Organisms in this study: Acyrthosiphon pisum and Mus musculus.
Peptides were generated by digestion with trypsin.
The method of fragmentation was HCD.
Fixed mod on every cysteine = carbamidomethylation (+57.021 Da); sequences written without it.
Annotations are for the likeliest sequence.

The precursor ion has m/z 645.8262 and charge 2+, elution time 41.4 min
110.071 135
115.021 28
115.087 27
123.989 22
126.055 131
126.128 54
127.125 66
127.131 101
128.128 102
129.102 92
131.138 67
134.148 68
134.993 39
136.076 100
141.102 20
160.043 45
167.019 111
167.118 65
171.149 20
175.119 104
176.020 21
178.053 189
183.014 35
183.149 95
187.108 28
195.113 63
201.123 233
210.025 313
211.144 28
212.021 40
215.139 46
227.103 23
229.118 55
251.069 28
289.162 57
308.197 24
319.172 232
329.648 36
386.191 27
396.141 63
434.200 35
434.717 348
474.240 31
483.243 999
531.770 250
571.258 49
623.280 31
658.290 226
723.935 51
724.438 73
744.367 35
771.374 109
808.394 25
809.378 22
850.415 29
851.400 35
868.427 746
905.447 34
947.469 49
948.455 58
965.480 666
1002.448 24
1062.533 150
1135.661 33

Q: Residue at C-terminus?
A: Arginine [R].

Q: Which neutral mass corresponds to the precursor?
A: Multiplying (m/z − 1.00728) by 2 gives a neutral mass of 1289.638 Da.

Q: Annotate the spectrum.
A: 110.071: imm H | 167.118: int(PP-CO) | 175.119: y1 | 183.149: int(LP-CO) | 195.113: int(PP) | 201.123: a2 | 211.144: int(LP) | 229.118: b2 | 308.197: int(LPP) | 319.172: y3 | 329.648: y6++ | 386.191: y7++ | 434.200: y4 | 434.717: y8++ | 474.240: y9-H2O++ | 483.243: y9++ | 531.770: y10++ | 571.258: y5 | 658.290: y6 | 771.374: y7 | 850.415: y8-H2O | 851.400: y8-NH3 | 868.427: y8 | 947.469: y9-H2O | 948.455: y9-NH3 | 965.480: y9 | 1062.533: y10

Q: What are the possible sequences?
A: DLPPPISHDGSR [99%]

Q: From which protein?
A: Synaptotagmin-17 (Syt17, Q920M7, Mus musculus), residues 206 to 217.